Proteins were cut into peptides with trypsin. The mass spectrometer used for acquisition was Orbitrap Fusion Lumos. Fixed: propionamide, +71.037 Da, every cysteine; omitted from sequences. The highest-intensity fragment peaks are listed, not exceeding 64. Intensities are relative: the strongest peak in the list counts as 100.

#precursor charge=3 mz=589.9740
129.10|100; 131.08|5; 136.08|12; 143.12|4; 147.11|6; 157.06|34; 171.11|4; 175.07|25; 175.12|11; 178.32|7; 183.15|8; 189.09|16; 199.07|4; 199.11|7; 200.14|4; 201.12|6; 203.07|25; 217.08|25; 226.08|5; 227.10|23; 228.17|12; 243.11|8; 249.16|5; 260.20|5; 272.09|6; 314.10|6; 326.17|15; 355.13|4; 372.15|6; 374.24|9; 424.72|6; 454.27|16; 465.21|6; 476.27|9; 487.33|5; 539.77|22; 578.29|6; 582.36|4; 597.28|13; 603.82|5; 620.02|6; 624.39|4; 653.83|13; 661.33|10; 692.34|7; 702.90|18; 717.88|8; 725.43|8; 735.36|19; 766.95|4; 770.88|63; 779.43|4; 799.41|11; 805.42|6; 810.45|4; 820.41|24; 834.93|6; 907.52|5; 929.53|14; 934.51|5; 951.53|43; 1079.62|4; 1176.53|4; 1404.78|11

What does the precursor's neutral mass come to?
Neutral mass = 3 × (m/z − 1.00728) = 1766.900 Da.

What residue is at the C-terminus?
R = arginine.

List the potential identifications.
KVAYIDTEGTFRPDR
Confidence: very high

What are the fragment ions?
770.88: y13(2+)
820.41: y14(2+)
735.36: y12(2+)
597.28: y10(2+)
653.83: y11(2+)
136.08: immonium Y
228.17: b2
175.12: y1
424.72: y7(2+)
1176.53: y10-17

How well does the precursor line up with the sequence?
The calculated m/z is 589.9723, so the error is +2.8 ppm.